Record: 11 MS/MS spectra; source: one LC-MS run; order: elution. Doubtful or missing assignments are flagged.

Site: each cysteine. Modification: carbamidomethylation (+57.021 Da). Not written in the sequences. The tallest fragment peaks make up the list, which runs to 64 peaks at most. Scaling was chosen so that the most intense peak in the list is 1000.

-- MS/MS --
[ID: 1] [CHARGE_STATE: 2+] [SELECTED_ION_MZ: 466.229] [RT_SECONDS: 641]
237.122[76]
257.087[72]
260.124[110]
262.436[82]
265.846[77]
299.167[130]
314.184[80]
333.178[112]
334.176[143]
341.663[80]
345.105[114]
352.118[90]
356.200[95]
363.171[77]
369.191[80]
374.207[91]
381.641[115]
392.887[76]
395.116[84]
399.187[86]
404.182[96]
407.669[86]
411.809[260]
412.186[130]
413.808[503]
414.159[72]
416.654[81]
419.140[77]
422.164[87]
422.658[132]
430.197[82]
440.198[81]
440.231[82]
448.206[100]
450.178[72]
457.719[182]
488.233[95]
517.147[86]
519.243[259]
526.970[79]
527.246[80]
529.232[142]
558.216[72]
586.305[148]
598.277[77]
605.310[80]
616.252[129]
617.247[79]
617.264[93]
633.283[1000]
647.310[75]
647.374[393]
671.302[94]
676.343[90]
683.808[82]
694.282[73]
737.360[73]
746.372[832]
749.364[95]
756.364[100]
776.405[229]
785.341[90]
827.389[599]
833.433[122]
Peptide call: NALNADEGK
Match probability: 99%
Cleavages seen: 6 of 8
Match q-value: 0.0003
Measured neutral mass: 930.443 Da
Peak assignments: 260.124 = y5^2; 299.167 = b3; 333.178 = y3; 430.197 = y4-18; 448.206 = y4; 457.719 = precursor-17^2; 519.243 = y5; 616.252 = y6-17; 633.283 = y6; 746.372 = y7; 785.341 = b8

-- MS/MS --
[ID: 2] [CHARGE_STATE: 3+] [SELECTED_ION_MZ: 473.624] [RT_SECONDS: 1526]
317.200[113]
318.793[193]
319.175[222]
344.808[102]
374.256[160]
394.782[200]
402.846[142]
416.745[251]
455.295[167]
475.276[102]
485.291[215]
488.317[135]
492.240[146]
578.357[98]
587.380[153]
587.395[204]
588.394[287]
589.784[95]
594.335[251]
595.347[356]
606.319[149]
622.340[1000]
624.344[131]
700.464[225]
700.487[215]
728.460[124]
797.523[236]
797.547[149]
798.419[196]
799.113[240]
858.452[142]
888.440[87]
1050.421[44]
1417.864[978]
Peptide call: RLSQHPLVTIVR
Match probability: 90%
Cleavages seen: 5 of 11
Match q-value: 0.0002
Measured neutral mass: 1417.850 Da
Peak assignments: 416.745 = b7^2; 485.291 = b4; 488.317 = y4; 587.395 = y5; 622.340 = b5; 700.464 = y6; 797.523 = y7

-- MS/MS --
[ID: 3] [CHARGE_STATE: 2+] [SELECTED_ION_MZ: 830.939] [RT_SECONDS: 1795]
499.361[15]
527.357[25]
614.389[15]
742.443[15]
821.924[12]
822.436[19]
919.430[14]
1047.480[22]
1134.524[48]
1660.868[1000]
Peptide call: KVSLVSGAACAEALER
Match probability: 60%
Measured neutral mass: 1659.863 Da
Peak assignments: 499.361 = a5; 527.357 = b5; 614.389 = b6; 742.443 = b8; 821.924 = precursor-18^2; 822.436 = precursor-17^2; 919.430 = y8; 1047.480 = y10; 1134.524 = y11; 1660.868 = precursor

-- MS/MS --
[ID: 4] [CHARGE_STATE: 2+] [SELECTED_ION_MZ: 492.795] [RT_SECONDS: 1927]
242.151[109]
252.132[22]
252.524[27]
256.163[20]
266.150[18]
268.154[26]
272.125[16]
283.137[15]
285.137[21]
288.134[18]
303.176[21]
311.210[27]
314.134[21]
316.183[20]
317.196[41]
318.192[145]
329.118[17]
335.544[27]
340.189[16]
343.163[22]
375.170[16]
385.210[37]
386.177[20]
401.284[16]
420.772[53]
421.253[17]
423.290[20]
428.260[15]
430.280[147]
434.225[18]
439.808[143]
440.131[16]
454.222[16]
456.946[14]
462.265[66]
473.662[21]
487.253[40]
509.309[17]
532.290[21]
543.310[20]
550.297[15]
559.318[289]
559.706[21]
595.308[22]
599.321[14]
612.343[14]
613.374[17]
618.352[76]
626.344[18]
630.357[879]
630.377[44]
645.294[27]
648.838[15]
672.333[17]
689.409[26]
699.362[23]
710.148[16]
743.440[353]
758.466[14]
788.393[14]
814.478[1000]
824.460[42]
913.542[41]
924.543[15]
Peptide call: AVALAEIAAR
Match probability: 99%
Cleavages seen: 7 of 9
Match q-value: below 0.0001
Measured neutral mass: 983.575 Da
Peak assignments: 242.151 = b3; 256.163 = int. ALA; 317.196 = y3; 385.210 = int. ALAE; 430.280 = y4; 559.318 = y5; 612.343 = y6-18; 630.357 = y6; 743.440 = y7; 814.478 = y8; 913.542 = y9

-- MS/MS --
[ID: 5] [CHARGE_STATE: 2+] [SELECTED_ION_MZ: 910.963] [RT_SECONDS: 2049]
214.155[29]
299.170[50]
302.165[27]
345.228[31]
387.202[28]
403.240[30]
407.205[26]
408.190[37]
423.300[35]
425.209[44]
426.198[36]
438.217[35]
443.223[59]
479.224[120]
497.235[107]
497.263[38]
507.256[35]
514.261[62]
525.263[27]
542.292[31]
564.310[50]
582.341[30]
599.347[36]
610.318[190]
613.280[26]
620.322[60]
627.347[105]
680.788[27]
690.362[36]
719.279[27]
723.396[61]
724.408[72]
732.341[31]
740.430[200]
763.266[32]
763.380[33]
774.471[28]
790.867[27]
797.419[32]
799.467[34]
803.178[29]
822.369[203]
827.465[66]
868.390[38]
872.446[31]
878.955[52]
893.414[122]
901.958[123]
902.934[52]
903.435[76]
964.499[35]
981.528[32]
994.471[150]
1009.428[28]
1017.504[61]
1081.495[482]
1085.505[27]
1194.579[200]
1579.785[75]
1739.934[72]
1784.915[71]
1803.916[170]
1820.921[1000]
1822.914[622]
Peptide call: QLGGSAIISTASDM[Oxidation]QLGR
Match probability: 99%
Cleavages seen: 11 of 17
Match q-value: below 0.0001
Measured neutral mass: 1819.911 Da
Peak assignments: 214.155 = a2; 299.170 = b3; 345.228 = y3; 425.209 = b5-18; 426.198 = b5-17; 443.223 = b5; 497.235 = b6-17; 514.261 = b6; 610.318 = b7-17; 620.322 = y5; 627.347 = b7; 723.396 = b8-17; 740.430 = b8; 799.467 = a9; 822.369 = y7; 827.465 = b9; 893.414 = y8; 901.958 = precursor-18^2; 981.528 = b11-18; 994.471 = y9; 1081.495 = y10; 1194.579 = y11; 1579.785 = y16; 1820.921 = precursor

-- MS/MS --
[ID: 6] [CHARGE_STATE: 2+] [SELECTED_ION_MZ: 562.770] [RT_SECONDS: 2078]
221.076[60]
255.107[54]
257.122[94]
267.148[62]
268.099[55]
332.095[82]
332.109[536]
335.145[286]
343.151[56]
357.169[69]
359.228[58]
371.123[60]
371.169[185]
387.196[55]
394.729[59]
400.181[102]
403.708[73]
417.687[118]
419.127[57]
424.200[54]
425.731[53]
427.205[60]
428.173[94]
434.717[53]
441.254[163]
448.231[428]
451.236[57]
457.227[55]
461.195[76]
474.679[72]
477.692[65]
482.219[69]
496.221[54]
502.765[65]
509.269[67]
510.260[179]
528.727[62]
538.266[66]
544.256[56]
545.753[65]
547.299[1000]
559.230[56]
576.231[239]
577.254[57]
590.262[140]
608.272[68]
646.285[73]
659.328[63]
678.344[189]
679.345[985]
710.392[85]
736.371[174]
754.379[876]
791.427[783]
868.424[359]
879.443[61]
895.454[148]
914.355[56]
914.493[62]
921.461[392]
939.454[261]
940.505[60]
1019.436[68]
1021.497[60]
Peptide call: NAANPTDFFK
Match probability: 90%
Cleavages seen: 4 of 9
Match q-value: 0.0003
Measured neutral mass: 1123.525 Da
Peak assignments: 257.122 = b3; 371.169 = b4; 434.717 = y7^2; 441.254 = y3; 538.266 = y4-18; 608.272 = int. PTDFF; 736.371 = y6-18; 754.379 = y6; 868.424 = y7; 921.461 = y8-18; 939.454 = y8

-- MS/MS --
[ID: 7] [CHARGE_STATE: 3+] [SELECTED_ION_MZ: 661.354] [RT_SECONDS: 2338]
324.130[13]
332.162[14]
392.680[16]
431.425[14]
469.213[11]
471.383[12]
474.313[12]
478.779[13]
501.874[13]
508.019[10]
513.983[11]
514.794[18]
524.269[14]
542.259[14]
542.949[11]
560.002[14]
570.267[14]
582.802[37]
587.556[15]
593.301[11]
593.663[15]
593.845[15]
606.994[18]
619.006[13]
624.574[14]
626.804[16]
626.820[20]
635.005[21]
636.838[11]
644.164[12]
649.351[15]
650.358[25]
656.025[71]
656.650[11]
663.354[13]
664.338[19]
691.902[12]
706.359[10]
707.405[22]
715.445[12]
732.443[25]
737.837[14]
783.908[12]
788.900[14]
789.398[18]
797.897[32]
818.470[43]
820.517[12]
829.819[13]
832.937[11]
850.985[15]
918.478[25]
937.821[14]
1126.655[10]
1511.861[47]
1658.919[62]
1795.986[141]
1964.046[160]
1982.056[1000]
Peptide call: EGHFVLSSGLHSPVFLQK
Match probability: 90%
Cleavages seen: 8 of 17
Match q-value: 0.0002
Measured neutral mass: 1981.040 Da
Peak assignments: 324.130 = b3; 570.267 = b5; 582.802 = b11^2; 650.358 = y12^2; 788.900 = b15-18^2; 789.398 = b15-18^2 M+1; 797.897 = b15^2; 818.470 = y7; 918.478 = b17^2; 1511.861 = y14; 1658.919 = y15; 1795.986 = y16; 1982.056 = precursor

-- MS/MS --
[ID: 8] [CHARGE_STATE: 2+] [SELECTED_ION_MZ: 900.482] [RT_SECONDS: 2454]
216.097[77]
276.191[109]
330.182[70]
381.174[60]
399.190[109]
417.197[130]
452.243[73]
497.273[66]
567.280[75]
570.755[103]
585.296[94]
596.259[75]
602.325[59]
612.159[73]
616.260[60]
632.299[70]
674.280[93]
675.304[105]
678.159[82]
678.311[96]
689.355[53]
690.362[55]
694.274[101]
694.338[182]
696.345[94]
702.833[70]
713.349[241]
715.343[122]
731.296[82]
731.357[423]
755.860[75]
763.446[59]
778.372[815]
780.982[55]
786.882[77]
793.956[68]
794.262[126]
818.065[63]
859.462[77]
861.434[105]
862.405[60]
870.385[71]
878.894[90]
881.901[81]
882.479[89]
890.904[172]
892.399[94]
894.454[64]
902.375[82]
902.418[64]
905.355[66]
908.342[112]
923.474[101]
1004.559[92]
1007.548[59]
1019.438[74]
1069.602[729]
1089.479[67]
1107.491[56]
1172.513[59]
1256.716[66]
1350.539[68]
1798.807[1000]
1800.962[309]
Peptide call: SETVQSVPLAVSVVGGDR
Match probability: 90%
Cleavages seen: 5 of 17
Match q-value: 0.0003
Measured neutral mass: 1798.949 Da
Peak assignments: 399.190 = b4-18; 417.197 = b4; 585.296 = y6-17; 602.325 = y6; 689.355 = y7; 713.349 = b7-18; 731.357 = b7; 859.462 = y9; 923.474 = b9-18; 1069.602 = y11

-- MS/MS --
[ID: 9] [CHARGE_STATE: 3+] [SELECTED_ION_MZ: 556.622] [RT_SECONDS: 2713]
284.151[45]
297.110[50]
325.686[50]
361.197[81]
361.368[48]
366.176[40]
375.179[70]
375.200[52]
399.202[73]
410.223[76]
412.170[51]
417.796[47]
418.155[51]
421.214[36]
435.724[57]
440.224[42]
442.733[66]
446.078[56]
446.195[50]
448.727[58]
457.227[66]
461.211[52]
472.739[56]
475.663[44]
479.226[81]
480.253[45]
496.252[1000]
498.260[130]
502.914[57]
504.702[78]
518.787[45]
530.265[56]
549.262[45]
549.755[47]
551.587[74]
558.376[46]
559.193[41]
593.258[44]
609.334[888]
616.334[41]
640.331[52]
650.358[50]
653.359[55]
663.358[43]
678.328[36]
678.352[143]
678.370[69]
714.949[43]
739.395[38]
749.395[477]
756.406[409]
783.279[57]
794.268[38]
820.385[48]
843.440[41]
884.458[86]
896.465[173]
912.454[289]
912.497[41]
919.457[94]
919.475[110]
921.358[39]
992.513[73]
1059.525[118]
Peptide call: AAVEHGLAYFLSAYR
Match probability: 90%
Cleavages seen: 5 of 14
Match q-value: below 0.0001
Measured neutral mass: 1666.844 Da
Peak assignments: 366.176 = int. VEH; 375.200 = b8^2; 479.226 = y4-17; 496.252 = y4; 530.265 = b10^2; 609.334 = y5; 640.331 = y11-18^2; 650.358 = a7; 678.352 = b7; 749.395 = b8; 756.406 = y6; 884.458 = a9; 912.454 = b9; 919.475 = y7; 1059.525 = b10

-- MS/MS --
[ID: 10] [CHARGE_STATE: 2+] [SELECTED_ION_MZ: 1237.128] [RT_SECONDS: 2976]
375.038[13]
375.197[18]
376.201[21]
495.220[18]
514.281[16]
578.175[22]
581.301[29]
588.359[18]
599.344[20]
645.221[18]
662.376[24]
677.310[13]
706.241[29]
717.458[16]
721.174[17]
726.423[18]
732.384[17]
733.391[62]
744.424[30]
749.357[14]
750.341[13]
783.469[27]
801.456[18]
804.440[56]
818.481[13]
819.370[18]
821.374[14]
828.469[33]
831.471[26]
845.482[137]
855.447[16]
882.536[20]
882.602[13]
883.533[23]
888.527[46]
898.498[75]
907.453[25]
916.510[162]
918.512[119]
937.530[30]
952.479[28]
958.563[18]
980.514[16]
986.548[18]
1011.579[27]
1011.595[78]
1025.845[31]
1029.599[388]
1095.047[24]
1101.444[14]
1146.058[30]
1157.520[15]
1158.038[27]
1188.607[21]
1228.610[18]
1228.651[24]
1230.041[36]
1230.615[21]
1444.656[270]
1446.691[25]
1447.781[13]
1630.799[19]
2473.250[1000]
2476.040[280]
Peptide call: LATEVFALALPATNQNAACAAAER
Match probability: 90%
Cleavages seen: 8 of 23
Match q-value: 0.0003
Measured neutral mass: 2472.241 Da
Peak assignments: 375.197 = y3; 514.281 = b5; 677.310 = y6; 732.384 = b7; 819.370 = y8; 845.482 = b8; 898.498 = b9-18; 916.510 = b9; 1011.595 = b10-18; 1029.599 = b10; 1157.520 = y11-18; 1228.610 = precursor-17^2; 1444.656 = y14; 2473.250 = precursor

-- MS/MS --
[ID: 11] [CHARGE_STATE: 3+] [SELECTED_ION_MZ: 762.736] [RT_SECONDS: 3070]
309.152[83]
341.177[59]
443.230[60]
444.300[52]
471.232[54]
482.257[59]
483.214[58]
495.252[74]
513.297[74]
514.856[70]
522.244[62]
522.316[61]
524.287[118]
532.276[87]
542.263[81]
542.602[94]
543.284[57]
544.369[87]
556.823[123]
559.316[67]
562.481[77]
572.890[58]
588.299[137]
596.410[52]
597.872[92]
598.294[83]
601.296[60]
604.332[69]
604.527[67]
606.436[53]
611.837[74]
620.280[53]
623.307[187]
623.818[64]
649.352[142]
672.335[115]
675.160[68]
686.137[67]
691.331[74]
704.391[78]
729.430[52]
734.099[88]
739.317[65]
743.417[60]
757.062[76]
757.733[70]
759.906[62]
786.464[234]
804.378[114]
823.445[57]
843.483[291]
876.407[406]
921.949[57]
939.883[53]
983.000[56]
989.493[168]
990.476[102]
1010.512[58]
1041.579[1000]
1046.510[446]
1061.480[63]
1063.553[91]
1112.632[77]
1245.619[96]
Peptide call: LAAGETFDAIGQAPTGGWVLVGR
Match probability: 90%
Cleavages seen: 10 of 22
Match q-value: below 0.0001
Measured neutral mass: 2285.186 Da
Peak assignments: 444.300 = y4; 543.284 = b6; 556.823 = y11^2; 598.294 = int. PTGGWV; 611.837 = y12-18^2; 649.352 = y13^2; 672.335 = b7-18; 729.430 = y6; 757.062 = precursor-17^3; 786.464 = y7; 843.483 = y8; 876.407 = b9; 989.493 = b10; 1041.579 = y10; 1046.510 = b11; 1112.632 = y11; 1245.619 = b13

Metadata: The sample was prepared from Caulobacter vibrioides NA1000. Recorded for this sample: strain: NA1000; medium: PYE. Protease: trypsin. The measurements were made on timsTOF Pro.